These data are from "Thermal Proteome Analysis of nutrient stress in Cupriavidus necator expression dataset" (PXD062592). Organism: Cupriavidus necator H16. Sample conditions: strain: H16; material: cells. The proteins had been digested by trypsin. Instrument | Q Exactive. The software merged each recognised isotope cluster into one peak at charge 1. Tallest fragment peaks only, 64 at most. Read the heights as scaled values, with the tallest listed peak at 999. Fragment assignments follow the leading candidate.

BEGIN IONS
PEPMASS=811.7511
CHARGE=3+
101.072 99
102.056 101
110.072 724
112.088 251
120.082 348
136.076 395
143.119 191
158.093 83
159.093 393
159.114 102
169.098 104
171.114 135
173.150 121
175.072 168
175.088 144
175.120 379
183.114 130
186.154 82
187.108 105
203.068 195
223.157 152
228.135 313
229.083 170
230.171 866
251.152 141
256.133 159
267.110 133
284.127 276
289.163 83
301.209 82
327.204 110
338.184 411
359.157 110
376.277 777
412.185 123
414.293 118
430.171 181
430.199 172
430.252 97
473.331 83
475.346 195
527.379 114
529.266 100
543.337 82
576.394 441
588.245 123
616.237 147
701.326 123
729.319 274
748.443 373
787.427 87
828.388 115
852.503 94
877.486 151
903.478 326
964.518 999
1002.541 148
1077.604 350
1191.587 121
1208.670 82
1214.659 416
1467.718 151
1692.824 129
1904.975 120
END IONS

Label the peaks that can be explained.
y1 +K(+229.16) at 376.277 | y2 +V at 475.346 | y3 +T at 576.394 | y5 +GD at 748.443 | y6 +E at 877.486 | y7 +S at 964.518 | y8 +I at 1077.604 | y9 +H at 1214.659 | y13 at 1692.824 | y15 +VL at 1904.975 | b2 +DS at 203.068 | b4 +VG at 359.157 | b5 +A at 430.199 | b6 +V at 529.266 | b3-18 at 284.127 | b5-18 at 412.185 | a2 at 175.072 | int AV-28 at 143.119 | int SV-28 at 159.114 | int SV-18 at 169.098 | int AV at 171.114 | int SV at 187.108 | int HI-28 at 223.157 | int VGA at 228.135 | int HI at 251.152 | int EH at 267.110 | int VGAV at 327.204 | int HIS at 338.184 | int YEH at 430.171 | immonium E at 102.056 | immonium H at 110.072 | immonium Y at 136.076 | intact tag at 230.171

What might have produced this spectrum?
1) DSVGAVVLGEYEHISEGDTVK(+229.16) | 0.99

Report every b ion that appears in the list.
b2, b4, b5 and b6.

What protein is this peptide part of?
ATP synthase subunit alpha (atpA, Q0K5M5), residues 69 to 89.